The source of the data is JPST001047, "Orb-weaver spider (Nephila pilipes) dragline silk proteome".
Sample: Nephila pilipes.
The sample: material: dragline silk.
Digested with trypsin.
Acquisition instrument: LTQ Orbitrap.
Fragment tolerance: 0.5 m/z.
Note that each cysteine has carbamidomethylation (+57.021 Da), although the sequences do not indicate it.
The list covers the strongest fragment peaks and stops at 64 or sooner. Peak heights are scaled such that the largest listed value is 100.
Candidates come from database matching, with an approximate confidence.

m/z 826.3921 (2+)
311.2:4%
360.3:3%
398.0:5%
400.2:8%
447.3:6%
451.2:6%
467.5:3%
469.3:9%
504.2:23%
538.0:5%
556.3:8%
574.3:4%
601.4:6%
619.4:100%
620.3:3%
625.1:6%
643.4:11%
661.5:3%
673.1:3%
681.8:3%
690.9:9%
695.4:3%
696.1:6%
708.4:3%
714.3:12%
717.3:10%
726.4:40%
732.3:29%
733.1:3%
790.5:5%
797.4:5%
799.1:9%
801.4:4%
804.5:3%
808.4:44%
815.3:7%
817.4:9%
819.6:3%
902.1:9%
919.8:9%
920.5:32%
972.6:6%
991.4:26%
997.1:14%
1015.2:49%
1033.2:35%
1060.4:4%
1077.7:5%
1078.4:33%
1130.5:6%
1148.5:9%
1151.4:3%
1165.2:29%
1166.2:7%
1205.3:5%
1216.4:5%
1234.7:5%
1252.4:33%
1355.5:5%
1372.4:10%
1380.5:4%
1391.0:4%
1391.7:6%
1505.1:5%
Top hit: AEAGASSSATSIN(deam)GSVNK
ID confidence: 0.99
Could also be: n/a
Chemical formula: C65H110N20O30 | Error: -0.0 ppm | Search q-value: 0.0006 | Protein's organism: Nephila pilipes | Measured neutral mass: 1650.770 Da | Residues the ladder does not order: A1-E2, G4-A5, T10-I12, N17-K18
Labelled peaks:
311.2:4% = b4-H2O
360.3:3% = y3
398.0:5% = ?
400.2:8% = b5
447.3:6% = y4
451.2:6% = ?
467.5:3% = ?
469.3:9% = b6-H2O
504.2:23% = y5
538.0:5% = ?
556.3:8% = b7-H2O
574.3:4% = ?
601.4:6% = ?
619.4:100% = y6
620.3:3% = y6 M+1
625.1:6% = ?
643.4:11% = b8-H2O
661.5:3% = ?
673.1:3% = ?
681.8:3% = ?
690.9:9% = y15(2+)
695.4:3% = ?
696.1:6% = ?
708.4:3% = ?
714.3:12% = b9-H2O or y7-H2O
717.3:10% = y16-H2O(2+)
726.4:40% = y16(2+)
732.3:29% = y7 or b9
733.1:3% = ?
790.5:5% = ?
797.4:5% = ?
799.1:9% = ?
801.4:4% = y8-H2O
804.5:3% = ?
808.4:44% = ?
815.3:7% = b10-H2O
817.4:9% = precursor-H2O(2+)
819.6:3% = ?
902.1:9% = ?
919.8:9% = ?
920.5:32% = y9
972.6:6% = ?
991.4:26% = y10
997.1:14% = ?
1015.2:49% = ?
1033.2:35% = b12
1060.4:4% = y11-H2O
1077.7:5% = ?
1078.4:33% = y11
1130.5:6% = b13-H2O
1148.5:9% = b13
1151.4:3% = ?
1165.2:29% = y12
1166.2:7% = y12 M+1
1205.3:5% = b14
1216.4:5% = ?
1234.7:5% = y13-H2O
1252.4:33% = y13
1355.5:5% = ?
1372.4:10% = ?
1380.5:4% = y15
1391.0:4% = ?
1391.7:6% = b16
1505.1:5% = ?